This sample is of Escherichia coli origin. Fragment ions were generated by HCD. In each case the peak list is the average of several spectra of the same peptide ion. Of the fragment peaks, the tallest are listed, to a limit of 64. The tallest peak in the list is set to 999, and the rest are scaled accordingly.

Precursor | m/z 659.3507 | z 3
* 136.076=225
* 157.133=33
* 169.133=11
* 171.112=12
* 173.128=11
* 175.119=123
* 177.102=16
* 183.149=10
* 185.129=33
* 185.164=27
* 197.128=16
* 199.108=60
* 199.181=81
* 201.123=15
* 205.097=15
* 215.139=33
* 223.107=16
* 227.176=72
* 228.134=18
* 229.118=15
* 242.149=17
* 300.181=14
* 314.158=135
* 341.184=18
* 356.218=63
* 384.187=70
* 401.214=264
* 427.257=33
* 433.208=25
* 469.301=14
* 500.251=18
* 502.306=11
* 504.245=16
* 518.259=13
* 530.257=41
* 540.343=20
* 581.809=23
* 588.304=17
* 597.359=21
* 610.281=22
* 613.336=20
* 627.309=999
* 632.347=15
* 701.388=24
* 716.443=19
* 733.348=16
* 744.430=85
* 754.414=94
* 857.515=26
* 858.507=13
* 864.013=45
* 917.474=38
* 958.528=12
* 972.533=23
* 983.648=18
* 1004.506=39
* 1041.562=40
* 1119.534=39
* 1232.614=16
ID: ILELAGFLDSYI(+14.02)PEPER
Confidence: 99%
Modified residues: methylation on I12
Chemical formula: C92H142N20O28
Monoisotopic mass: 1975.0302 Da
Cleavages seen: 14 of 16
Residues whose order the peaks leave open: P15-E16
Peak labels: 136.076 [imm(Y)], 157.133 [int. LA-CO], 175.119 [y1], 177.102 [int. GF-CO], 185.129 [int. LA], 199.181 [a2], 201.123 [int. LD-CO], 205.097 [int. GF], 227.176 [b2], 229.118 [int. LD], 242.149 [int. LAG], 314.158 [y5²⁺], 356.218 [b3], 384.187 [y3-NH3], 401.214 [y3], 427.257 [int. LELA], 433.208 [int. GFLD], 469.301 [b4], 530.257 [y4], 540.343 [b5], 597.359 [b6], 610.281 [y5-NH3], 627.309 [y5], 716.443 [a7], 744.430 [b7], 754.414 [y6], 857.515 [b8], 858.507 [b8+i], 917.474 [y7], 972.533 [b9], 1004.506 [y8], 1041.562 [b10-H2O], 1119.534 [y9], 1232.614 [y10]